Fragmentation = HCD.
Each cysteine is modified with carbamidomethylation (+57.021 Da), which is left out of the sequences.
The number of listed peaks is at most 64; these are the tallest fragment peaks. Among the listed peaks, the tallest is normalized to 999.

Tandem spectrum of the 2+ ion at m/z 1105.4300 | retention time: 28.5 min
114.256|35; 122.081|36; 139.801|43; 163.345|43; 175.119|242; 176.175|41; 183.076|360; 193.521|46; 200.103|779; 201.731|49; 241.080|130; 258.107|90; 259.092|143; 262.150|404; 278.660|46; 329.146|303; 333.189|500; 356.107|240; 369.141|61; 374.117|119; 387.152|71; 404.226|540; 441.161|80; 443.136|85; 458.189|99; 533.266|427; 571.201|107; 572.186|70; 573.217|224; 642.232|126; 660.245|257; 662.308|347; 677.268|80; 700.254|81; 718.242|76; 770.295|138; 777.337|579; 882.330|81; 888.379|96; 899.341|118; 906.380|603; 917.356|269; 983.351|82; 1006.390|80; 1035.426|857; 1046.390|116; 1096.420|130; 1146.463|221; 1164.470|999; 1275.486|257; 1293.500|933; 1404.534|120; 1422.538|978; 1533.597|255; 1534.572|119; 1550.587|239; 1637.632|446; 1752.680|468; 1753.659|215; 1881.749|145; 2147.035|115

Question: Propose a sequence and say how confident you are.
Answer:
#1 AQEEDSQEEEEEDEEAASR 99%

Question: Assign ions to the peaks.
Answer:
mz,ion
175.119,y1
183.076,b2-NH3
200.103,b2
241.080,int EE-H2O
258.107,int QE
259.092,int EE
262.150,y2
329.146,b3
333.189,y3
356.107,int EED-H2O
369.141,int QEE-H2O
374.117,int EED
387.152,int QEE
404.226,y4
441.161,b4-NH3
458.189,b4
533.266,y5
573.217,b5
642.232,b6-H2O
660.245,b6
662.308,y6
770.295,b7-H2O
777.337,y7
888.379,y8-H2O
899.341,b8-H2O
906.380,y8
917.356,b8
1035.426,y9
1046.390,b9
1096.420,precursor-H2O^2
1146.463,y10-H2O
1164.470,y10
1275.486,y11-H2O
1293.500,y11
1404.534,y12-H2O
1422.538,y12
1533.597,y13-NH3
1550.587,y13
1637.632,y14
1752.680,y15

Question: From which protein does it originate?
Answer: Transmembrane protein 51 (TMEM51, Q9NW97), residues 110 to 128.

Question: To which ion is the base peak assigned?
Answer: m/z 1164.470: y10, the last 10 residues (EEEDEEAASR), charge 1+.

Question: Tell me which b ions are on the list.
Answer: b2, b3, b4, b5, b6, b8 and b9.